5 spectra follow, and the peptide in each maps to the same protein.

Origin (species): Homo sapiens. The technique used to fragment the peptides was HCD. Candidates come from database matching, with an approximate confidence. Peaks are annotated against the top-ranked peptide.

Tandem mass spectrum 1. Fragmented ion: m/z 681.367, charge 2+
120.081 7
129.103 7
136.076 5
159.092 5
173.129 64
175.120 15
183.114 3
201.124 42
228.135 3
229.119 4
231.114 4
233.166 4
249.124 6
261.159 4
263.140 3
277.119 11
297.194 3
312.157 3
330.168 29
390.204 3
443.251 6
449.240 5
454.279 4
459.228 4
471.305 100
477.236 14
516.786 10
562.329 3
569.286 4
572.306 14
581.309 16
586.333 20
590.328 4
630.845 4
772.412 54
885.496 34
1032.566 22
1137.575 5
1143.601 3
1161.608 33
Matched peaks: y1 +R = 175.120, y4 +PAK = 471.305, y5 +D = 586.333, y6 +W = 772.412, y7 +L = 885.496, y7++ = 443.251, y8 +F = 1032.566, y8++ = 516.786, y9 +E = 1161.608, y9++ = 581.309, y10++ +V = 630.845, b2 +TV = 201.124, b3 +E = 330.168, b4 +F = 477.236, y4-NH3 = 454.279, y9-H2O = 1143.601, b2-H2O = 183.114, b3-H2O = 312.157, b4-H2O = 459.228, b5-H2O = 572.306, a2 = 173.129, a4 = 449.240, int. VE = 229.119, int. FL-CO = 233.166, int. EF-CO = 249.124, int. FL = 261.159, int. EF = 277.119, int. PAK = 297.194, int. EFL = 390.204, immonium F = 120.081, immonium W = 159.092
Sequence: TVEFLWDPAKR
Match probability: 99%
Also possible: -

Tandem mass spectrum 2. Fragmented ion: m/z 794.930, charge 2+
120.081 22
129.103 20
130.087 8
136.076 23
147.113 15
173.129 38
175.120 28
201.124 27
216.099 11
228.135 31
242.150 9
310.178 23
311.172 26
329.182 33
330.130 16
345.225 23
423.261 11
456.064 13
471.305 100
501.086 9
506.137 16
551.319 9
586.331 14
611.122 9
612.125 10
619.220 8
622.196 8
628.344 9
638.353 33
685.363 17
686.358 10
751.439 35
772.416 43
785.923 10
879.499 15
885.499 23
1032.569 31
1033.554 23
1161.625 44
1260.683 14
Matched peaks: y1 +R = 175.120, y4 +PAK = 471.305, y5 +D = 586.331, y6 +W = 772.416, y7 +L = 885.499, y8 +F = 1032.569, y9 +E = 1161.625, y10 +V = 1260.683, b2 +LN = 228.135, b3 +T = 329.182, b3-H2O = 311.172, b6-H2O = 686.358, p-H2O++ = 785.923, int. TV-CO = 173.129, int. TV = 201.124, int. NT = 216.099, immonium F = 120.081
Sequence: LNTVEFLWDPAKR
Match probability: 99%
Also possible: -

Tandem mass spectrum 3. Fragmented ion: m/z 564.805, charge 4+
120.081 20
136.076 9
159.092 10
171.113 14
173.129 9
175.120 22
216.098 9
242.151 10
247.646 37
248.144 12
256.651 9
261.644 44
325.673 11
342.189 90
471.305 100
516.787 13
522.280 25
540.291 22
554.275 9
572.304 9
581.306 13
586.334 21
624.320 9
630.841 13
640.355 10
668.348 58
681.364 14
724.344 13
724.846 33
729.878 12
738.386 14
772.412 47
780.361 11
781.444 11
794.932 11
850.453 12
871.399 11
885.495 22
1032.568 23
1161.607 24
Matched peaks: y1 +R = 175.120, y4 +PAK = 471.305, y5 +D = 586.334, y6 +W = 772.412, y7 +L = 885.495, y8 +F = 1032.568, y8++ = 516.787, y9 +E = 1161.607, y9++ = 581.306, y10++ +V = 630.841, y11++ +T = 681.364, y12++ +N = 738.386, y13++ +L = 794.932, b3 +RAN = 342.189, b5 +PT = 540.291, b6 +Q = 668.348, b7 +L = 781.444, y9-H2O++ = 572.304, y12-NH3++ = 729.878, y14-NH3++ = 850.453, b5-H2O = 522.280, b5-H2O++ = 261.644, b6-H2O++ = 325.673, a6 = 640.355, int. NT = 216.098, int. QL = 242.151, immonium F = 120.081, immonium W = 159.092
Sequence: RANPTQLNTVEFLWDPAKR
Match probability: 99%
Also possible: -

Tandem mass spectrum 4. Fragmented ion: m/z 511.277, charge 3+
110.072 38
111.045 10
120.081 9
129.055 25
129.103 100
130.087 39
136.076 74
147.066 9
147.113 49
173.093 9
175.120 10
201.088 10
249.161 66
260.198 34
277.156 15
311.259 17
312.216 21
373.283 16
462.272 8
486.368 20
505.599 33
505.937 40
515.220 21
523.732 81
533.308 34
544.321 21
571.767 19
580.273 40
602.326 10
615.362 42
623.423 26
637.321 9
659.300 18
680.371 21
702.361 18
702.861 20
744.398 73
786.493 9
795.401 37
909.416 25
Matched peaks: y1 +K = 147.113, y2 +L = 260.198, y3 +I = 373.283, y4 +I = 486.368, y5 +H = 623.423, y5++ = 312.216, y6 +Y = 786.493, y10++ = 602.326, y12++ +AE = 702.361, b6 = 659.300, b9++ +SYH = 523.732, b10++ +I = 580.273, y1-H2O = 129.103, y1-NH3 = 130.087, b9-NH3++ = 515.220, b10-NH3++ = 571.767, p-NH3+++ = 505.599, int. AE-CO = 173.093, int. AE = 201.088, immonium H = 110.072, immonium Y = 136.076, p-NH3+++ 13C = 505.937, y12++ 13C = 702.861
Sequence: KAETNDSYHIILK
Match probability: 99%
Also possible: -

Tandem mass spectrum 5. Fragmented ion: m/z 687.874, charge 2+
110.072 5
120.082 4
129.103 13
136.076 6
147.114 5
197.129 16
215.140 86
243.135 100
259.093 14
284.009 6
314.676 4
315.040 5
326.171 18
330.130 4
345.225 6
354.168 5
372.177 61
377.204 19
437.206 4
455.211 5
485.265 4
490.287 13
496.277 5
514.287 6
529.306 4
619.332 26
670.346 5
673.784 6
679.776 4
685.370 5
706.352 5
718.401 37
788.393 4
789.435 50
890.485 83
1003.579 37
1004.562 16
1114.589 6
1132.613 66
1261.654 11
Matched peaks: y1 +K = 147.114, y3 +TE = 377.204, y4 +L = 490.287, y5 +E = 619.332, y6 +V = 718.401, y7 +A = 789.435, y8 +T = 890.485, y9 +L = 1003.579, y10 +E = 1132.613, y11 +E = 1261.654, b2 +LE = 243.135, b3 +E = 372.177, b4 +L = 485.265, y1-H2O = 129.103, b3-H2O = 354.168, a2 = 215.140, int. EE = 259.093
Sequence: LEELTAVELTEK
Match probability: 99%
Also possible: -

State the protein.
Alpha-globin transcription factor CP2 (TFCP2, Q12800).

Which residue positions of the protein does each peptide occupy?
RANPTQLNTVEFLWDPAKR (164-182), LNTVEFLWDPAKR (170-182), TVEFLWDPAKR (172-182), LEELTAVELTEK (432-443), KAETNDSYHIILK (490-502).

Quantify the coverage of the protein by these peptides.
Out of 502 residues, 44; that is 9%.